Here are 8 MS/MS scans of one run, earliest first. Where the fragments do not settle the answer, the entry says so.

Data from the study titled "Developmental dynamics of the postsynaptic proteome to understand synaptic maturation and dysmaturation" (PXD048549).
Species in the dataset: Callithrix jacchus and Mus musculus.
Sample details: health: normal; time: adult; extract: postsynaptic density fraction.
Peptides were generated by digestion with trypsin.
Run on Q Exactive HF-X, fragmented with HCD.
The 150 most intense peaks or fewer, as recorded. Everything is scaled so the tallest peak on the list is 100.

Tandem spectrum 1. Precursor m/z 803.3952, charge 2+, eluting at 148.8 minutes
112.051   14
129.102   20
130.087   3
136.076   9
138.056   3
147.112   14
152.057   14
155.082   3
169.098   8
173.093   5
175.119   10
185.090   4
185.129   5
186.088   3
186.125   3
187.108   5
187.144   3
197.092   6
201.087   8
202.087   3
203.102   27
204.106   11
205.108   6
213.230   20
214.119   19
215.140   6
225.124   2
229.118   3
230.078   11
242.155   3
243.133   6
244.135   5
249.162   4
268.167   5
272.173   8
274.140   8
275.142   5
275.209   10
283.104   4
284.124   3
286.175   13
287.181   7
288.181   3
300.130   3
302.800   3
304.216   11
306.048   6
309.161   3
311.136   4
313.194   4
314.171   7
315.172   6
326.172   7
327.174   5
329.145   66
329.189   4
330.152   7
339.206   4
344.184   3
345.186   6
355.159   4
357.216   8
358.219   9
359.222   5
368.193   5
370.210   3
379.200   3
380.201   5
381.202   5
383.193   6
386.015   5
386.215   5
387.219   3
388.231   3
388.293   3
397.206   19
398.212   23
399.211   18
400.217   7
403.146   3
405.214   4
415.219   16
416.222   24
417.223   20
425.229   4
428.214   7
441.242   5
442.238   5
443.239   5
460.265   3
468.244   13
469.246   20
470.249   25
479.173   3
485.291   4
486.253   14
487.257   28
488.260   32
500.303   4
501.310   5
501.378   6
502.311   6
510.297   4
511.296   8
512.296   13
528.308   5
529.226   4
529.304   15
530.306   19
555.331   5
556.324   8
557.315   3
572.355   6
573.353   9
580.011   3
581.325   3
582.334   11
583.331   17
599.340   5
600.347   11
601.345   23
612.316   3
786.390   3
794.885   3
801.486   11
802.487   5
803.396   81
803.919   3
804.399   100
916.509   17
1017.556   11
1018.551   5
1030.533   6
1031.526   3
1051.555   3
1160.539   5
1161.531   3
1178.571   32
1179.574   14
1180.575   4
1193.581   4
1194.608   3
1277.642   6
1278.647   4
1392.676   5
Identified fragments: 147.11 y1, 275.21 y2, 388.29 y3, 501.38 y4, 801.49 y7, 916.51 y8, 1017.56 y9, 1178.57 y10, 1277.64 y11, 1392.68 y12, 214.12 b2, 329.15 b3, 428.21 b4, 129.10 y1-H2O, 130.09 y1-NH3, 197.09 b2-NH3, 311.14 b3-H2O, 186.13 a2, 400.22 a4, 794.89 precursor-NH3++, 803.40 precursor++, 330.15 b3 isotope, 802.49 y7 isotope, 1018.55 y9 isotope, 1179.57 y10 isotope, 1180.58 y10 2nd isotope, 1278.65 y11 isotope
Candidate sequences:
1. VNDVC[Carboxymethyl]TN[Deamidated]GQDLIKK - 0.99
Calculated mass: 1604.7716 Da

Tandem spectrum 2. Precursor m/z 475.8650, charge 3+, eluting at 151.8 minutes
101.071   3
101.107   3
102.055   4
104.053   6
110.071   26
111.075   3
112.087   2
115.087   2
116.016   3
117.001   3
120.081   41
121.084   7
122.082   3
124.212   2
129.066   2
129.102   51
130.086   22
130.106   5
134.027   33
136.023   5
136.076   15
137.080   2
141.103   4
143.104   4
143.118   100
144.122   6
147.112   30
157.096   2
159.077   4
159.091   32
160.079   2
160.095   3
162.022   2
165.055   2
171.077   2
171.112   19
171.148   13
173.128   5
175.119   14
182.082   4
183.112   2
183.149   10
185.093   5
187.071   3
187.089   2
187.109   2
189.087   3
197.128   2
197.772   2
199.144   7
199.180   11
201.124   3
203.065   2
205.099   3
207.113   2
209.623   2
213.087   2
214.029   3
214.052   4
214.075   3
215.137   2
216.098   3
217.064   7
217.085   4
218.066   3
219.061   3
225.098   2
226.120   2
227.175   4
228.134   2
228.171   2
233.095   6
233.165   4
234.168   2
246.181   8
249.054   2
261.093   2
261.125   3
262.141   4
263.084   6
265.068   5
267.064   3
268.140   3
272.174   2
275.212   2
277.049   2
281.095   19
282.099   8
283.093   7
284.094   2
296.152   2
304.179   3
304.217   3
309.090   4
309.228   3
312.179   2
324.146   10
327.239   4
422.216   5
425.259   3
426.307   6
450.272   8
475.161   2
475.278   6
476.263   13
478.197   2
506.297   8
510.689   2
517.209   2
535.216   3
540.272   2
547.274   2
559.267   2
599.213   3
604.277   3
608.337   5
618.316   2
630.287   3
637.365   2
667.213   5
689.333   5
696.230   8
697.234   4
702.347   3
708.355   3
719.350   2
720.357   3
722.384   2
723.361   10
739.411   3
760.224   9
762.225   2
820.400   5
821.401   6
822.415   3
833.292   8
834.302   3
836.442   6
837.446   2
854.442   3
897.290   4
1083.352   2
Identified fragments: 147.11 y1, 599.21 y5, 760.22 y6, 897.29 y7, 1083.35 y8, 171.11 b2, 228.13 b3, 129.10 y1-H2O, 130.09 y1-NH3, 478.20 y4-CH4SO, 263.08 y4-NH3++, 535.22 y5-CH4SO, 696.23 y6-CH4SO, 833.29 y7-CH4SO, 143.12 a2, 101.11 K immonium, 104.05 M immonium, 110.07 H immonium, 159.09 W immonium, 111.08 H immonium isotope, 130.11 y1-H2O isotope, 144.12 a2 isotope, 160.10 W immonium isotope, 697.23 y6-CH4SO isotope, 834.30 y7-CH4SO isotope
Candidate sequences:
1. AVGIWHC[Carboxymethyl]GSC[Carboxymethyl]M[Oxidation]K with an M+2 precursor - 0.99
Calculated mass: 1422.5730 Da

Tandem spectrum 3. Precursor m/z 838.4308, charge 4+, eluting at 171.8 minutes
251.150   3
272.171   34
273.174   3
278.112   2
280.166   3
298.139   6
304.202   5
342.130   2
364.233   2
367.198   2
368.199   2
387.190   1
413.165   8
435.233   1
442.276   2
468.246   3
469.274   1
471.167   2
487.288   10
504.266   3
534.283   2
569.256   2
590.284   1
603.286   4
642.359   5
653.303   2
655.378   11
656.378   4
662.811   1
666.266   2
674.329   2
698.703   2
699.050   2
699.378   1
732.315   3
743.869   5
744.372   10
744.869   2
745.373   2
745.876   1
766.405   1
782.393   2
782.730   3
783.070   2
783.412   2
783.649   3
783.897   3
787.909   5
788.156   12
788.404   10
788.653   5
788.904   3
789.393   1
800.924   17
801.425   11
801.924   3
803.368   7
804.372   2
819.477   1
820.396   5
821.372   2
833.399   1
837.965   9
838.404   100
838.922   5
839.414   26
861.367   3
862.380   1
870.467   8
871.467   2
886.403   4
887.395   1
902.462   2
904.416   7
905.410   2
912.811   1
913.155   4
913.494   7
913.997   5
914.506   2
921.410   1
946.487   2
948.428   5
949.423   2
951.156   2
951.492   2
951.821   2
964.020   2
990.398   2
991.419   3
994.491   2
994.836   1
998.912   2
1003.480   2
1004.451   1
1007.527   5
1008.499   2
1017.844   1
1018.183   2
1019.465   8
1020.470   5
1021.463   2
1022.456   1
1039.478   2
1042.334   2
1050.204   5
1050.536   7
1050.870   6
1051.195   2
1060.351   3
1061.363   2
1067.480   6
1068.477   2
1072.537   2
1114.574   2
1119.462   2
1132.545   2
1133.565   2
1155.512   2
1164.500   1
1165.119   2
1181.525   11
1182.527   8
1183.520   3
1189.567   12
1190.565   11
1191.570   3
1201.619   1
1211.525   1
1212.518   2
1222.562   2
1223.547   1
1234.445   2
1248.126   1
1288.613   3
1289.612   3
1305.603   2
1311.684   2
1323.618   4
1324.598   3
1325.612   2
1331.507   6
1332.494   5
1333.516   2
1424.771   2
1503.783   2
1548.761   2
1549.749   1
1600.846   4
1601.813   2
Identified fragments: 487.29 y5, 655.38 y7, 870.47 y9, 1007.53 y10, 504.27 y10++, 1503.78 y15, 1600.85 y16, 800.92 y16++, 534.28 y16+++, 964.02 y19++, 1165.12 y23++, 912.81 y27+++, 951.16 y28+++, 1017.84 y30+++, 1050.20 y31+++, 787.91 y31++++, 744.37 b22+++, 469.27 y5-H2O, 766.41 y8-NH3, 1004.45 b10-H2O, 803.37 b16-NH3++, 298.14 int PAE, 413.17 int PAEN[Deamidated], 569.26 int PAEN[Deamidated]GV, 656.38 y7 isotope, 788.16 y31++++ isotope, 788.40 y31++++ 2nd isotope, 788.65 y31++++ 3rd isotope, 801.43 y16++ isotope, 801.92 y16++ 2nd isotope, 871.47 y9 isotope, 951.49 y28+++ isotope, 951.82 y28+++ 2nd isotope, 1018.18 y30+++ isotope, 1050.54 y31+++ isotope, 1050.87 y31+++ 2nd isotope, 1051.20 y31+++ 3rd isotope
Candidate sequences:
1. TTPAEN[Deamidated]GVNHTTSLTPKPPSQALHSQPAPGSVK - 0.65
2. TTPAENGVN[Deamidated]HTTSLTPKPPSQALHSQPAPGSVK - 0.10
3. TTPAENGVNHTTSLTPKPPSQALHSQPAPGSVK with an M+1 precursor - 0.05
4. other - 0.20

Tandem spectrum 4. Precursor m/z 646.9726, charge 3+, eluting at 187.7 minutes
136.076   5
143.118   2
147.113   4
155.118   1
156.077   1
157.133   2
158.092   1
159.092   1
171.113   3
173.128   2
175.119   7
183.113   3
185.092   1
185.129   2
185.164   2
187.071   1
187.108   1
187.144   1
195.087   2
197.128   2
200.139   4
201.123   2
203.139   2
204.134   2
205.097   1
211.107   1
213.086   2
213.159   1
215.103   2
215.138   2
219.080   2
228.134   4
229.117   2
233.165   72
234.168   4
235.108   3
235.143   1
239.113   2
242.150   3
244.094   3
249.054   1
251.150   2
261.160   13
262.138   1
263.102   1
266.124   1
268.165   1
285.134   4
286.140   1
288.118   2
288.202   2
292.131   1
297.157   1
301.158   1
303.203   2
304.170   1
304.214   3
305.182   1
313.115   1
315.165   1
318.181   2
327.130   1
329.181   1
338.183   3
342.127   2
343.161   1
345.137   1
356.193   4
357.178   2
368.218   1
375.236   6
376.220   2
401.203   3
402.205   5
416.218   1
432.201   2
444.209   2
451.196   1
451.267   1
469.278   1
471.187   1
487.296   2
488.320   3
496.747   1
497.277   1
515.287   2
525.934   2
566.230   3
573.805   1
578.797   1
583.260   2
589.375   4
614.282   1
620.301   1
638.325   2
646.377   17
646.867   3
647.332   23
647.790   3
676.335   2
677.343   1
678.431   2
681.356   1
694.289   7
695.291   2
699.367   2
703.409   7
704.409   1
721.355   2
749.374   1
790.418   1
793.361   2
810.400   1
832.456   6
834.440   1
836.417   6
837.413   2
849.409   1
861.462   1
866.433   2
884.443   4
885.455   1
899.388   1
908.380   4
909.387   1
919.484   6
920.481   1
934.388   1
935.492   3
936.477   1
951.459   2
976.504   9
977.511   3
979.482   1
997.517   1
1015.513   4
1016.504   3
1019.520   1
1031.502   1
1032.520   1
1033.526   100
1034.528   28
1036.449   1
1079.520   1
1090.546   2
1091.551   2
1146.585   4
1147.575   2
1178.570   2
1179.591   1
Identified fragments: 356.19 y3, 469.28 y4, 235.14 y4++, 699.37 y6, 884.44 y8, 1031.50 y9, 195.09 b2, 266.12 b3, 451.20 b5, 566.23 b6, 694.29 b7, 793.36 b8, 908.38 b9, 201.12 y2-H2O, 338.18 y3-H2O, 451.27 y4-H2O, 681.36 y6-H2O, 810.40 y7-NH3, 866.43 y8-H2O, 695.29 b7 isotope, 909.39 b9 isotope
Candidate sequences:
1. GHAGQDQVDFGQTELHTV - 0.90
Calculated mass: 1937.8868 Da

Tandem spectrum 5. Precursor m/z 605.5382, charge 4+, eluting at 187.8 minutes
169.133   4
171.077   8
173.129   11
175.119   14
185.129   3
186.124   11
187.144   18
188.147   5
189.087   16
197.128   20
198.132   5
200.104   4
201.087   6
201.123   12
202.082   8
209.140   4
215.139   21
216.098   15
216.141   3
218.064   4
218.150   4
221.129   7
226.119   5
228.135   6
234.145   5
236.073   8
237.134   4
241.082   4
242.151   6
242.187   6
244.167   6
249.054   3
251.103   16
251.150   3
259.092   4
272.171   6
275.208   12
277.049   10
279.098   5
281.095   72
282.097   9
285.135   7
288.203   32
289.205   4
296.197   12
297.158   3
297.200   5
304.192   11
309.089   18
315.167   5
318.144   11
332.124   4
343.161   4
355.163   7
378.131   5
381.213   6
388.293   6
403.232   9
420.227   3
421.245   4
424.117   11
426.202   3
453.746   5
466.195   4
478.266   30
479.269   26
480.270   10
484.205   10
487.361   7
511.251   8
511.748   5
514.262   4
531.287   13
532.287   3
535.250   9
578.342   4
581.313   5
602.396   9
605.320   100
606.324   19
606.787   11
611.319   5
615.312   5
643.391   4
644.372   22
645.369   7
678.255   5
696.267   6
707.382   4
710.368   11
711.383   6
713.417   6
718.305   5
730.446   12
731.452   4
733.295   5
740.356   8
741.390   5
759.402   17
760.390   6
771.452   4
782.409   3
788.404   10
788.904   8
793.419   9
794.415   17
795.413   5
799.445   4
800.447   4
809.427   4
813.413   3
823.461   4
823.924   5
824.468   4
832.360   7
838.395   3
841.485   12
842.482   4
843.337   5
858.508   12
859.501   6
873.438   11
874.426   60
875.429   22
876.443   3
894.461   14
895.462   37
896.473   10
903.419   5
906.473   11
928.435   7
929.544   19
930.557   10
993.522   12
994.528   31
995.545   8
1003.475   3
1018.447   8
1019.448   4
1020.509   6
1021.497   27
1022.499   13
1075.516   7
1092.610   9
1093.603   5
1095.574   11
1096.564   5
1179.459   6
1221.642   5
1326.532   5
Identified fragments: 275.21 y2, 388.29 y3, 487.36 y4, 602.40 y5, 730.45 y6, 858.51 y7, 929.54 y8, 1092.61 y9, 1221.64 y10, 788.40 y14++, 823.92 y15++, 309.09 b2, 424.12 b3, 843.34 b7, 1326.53 b12, 713.42 y6-NH3, 841.49 y7-NH3, 421.25 y7-NH3++, 281.10 a2, 226.12 int APG, 297.16 int APGA, 343.16 int QDV, 355.16 int PGAE, 420.23 int YGKA, 484.21 int PGAEE, 282.10 a2 isotope, 731.45 y6 isotope, 788.90 y14++ isotope, 842.48 y7-NH3 isotope, 1093.60 y9 isotope
Candidate sequences:
1. FC[Carboxymethyl]DYGKAPGAEEYAQQDVLKK with an M+1 precursor - 0.99
Calculated mass: 2417.1209 Da

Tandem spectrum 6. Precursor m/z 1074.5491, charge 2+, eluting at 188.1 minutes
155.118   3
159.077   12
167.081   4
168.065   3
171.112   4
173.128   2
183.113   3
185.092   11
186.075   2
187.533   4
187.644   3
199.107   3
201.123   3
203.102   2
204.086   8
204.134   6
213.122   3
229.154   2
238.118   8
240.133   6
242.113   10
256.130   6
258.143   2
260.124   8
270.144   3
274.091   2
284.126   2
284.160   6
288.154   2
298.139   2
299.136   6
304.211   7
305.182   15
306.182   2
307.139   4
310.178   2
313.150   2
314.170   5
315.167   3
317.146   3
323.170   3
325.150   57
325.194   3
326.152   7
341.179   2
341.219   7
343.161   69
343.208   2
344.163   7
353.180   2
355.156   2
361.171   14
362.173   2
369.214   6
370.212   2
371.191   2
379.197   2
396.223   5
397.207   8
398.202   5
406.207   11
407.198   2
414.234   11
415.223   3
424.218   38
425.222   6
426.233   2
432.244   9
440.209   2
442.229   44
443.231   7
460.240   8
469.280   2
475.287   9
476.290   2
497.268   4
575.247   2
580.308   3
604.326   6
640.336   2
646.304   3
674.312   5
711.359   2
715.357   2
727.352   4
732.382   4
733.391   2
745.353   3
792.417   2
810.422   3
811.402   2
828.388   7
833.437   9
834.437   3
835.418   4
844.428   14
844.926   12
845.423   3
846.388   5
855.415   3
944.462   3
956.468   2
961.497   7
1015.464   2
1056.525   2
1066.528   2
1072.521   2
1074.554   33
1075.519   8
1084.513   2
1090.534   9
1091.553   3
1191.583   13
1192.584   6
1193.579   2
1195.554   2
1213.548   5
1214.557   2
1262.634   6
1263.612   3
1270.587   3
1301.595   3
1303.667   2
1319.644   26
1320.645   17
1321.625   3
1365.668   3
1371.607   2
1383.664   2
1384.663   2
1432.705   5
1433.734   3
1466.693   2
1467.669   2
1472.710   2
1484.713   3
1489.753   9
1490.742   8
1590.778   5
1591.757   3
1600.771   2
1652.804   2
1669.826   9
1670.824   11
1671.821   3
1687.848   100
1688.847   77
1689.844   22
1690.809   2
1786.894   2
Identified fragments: 204.13 y2, 305.18 y3, 475.29 y5, 604.33 y6, 732.38 y7, 833.44 y8, 961.50 y9, 1090.53 y10, 1191.58 y11, 1262.63 y12, 1319.64 y13, 1489.75 y15, 1590.78 y16, 1687.85 y17, 844.43 y17++, 1786.89 y18, 159.08 b2, 260.12 b3, 361.17 b4, 460.24 b5, 715.36 b8, 288.15 y3-NH3, 944.46 y9-NH3, 1072.52 y10-H2O, 1472.71 y15-NH3, 1669.83 y17-H2O, 1670.82 y17-NH3, 835.42 y17-H2O++, 242.11 b3-H2O, 343.16 b4-H2O, 442.23 b5-H2O, 640.34 b7-H2O, 432.24 a5, 171.11 int GL, 173.13 int TV-CO, 183.11 int TV-H2O, 185.09 int TT-H2O, 199.11 int PT, 201.12 int TV, 203.10 int TT, 238.12 int PTG-H2O, 256.13 int PTG, 369.21 int PTGL, 426.23 int PTGLG, 497.27 int PTGLGA, 306.18 y3 isotope, 344.16 b4-H2O isotope, 362.17 b4 isotope, 443.23 b5-H2O isotope, 476.29 y5 isotope, 733.39 y7 isotope, 834.44 y8 isotope, 844.93 y17++ isotope, 845.42 y17++ 2nd isotope, 1192.58 y11 isotope, 1193.58 y11 2nd isotope, 1320.65 y13 isotope, 1671.82 y17-NH3 isotope, 1688.85 y17 isotope, 1689.84 y17 2nd isotope
Candidate sequences:
1. SATTVPTGLGATEQTQEGLTGK with an M+1 precursor - 0.99
Calculated mass: 2146.0754 Da

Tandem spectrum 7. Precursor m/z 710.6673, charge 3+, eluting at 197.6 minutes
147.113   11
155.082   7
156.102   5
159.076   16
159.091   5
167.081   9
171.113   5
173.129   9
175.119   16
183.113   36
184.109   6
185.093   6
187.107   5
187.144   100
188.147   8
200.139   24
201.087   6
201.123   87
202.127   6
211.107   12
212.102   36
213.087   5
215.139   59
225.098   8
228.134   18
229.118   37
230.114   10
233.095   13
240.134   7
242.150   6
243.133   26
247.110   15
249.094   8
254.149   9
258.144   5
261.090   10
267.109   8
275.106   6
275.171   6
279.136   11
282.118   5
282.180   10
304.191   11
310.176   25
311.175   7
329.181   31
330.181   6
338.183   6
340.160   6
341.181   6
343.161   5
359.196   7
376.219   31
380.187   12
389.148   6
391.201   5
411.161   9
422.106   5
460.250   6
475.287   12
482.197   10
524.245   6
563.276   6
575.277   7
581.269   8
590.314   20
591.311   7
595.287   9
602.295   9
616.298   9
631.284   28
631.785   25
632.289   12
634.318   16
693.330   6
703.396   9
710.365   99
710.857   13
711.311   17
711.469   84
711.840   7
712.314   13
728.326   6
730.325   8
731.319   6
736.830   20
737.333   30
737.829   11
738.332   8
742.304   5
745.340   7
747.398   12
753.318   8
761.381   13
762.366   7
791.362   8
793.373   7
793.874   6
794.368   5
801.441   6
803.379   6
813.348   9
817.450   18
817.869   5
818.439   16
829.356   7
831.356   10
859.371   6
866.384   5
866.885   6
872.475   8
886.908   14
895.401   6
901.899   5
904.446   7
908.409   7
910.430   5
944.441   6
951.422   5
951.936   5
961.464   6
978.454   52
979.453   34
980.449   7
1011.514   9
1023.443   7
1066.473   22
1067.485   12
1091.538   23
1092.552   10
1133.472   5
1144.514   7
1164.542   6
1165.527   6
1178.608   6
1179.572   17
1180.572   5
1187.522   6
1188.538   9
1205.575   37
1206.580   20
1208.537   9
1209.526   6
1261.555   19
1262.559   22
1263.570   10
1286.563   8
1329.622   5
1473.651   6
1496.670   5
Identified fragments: 279.14 y2, 380.19 y3, 745.34 y6, 908.41 y7, 1023.44 y8, 1208.54 y10, 866.38 y15++, 901.90 y16++, 951.42 y17++, 229.12 b2, 693.33 b13++, 215.14 y2-CH4SO, 1133.47 y9-H2O, 829.36 y14-NH3++, 211.11 b2-H2O, 310.18 b3-H2O, 791.36 b8-H2O, 904.45 b9-H2O, 961.46 b10-H2O, 1496.67 b14-H2O, 817.87 b15-NH3++, 201.12 a2, 202.13 a2 isotope, 866.89 y15++ isotope
Candidate sequences:
1. EVVAGSHELGQDYEHVTM[Oxidation]L - 0.85
2. other - 0.15
Calculated mass: 2128.9735 Da

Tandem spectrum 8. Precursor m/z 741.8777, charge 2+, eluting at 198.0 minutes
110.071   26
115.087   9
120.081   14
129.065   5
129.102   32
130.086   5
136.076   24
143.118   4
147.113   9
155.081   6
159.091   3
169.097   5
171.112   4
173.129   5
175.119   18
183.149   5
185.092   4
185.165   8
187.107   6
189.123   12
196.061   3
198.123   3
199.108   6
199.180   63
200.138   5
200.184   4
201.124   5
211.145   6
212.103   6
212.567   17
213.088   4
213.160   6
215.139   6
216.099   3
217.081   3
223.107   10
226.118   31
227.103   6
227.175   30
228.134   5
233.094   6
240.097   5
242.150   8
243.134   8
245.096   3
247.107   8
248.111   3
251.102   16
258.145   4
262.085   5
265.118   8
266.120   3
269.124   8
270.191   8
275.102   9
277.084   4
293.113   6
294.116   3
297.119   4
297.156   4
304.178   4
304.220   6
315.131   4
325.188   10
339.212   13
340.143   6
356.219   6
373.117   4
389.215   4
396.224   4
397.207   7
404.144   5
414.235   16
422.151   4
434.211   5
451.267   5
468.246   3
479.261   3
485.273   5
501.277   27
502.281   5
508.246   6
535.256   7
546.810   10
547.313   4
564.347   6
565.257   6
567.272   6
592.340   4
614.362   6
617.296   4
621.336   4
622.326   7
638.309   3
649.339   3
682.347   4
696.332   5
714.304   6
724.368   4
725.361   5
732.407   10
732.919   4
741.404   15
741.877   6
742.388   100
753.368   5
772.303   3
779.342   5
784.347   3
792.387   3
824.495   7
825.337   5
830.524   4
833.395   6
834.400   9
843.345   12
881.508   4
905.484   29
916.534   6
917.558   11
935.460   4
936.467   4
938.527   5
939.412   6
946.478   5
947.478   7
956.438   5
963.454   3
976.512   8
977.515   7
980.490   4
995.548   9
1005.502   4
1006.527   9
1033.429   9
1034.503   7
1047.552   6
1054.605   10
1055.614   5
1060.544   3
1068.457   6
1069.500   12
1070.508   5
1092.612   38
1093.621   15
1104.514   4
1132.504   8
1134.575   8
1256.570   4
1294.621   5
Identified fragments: 189.12 y2, 414.24 y4, 485.27 y5, 622.33 y6, 753.37 y7, 980.49 y9, 1256.57 y11, 227.18 b2, 356.22 b3, 617.30 b5, 1069.50 b9, 535.26 b9++, 1294.62 b11, 171.11 y2-H2O, 396.22 y4-H2O, 397.21 y4-NH3, 468.25 y5-NH3, 963.45 y9-NH3, 199.18 a2, 741.88 precursor++, 297.16 int APQ, 325.19 int PQV, 340.14 int MHA, 434.21 int HAPQ, 110.07 H immonium, 200.18 a2 isotope, 1070.51 b9 isotope
Candidate sequences:
1. LLEM[Oxidation]NLMHAPQVA - 0.75
2. other - 0.25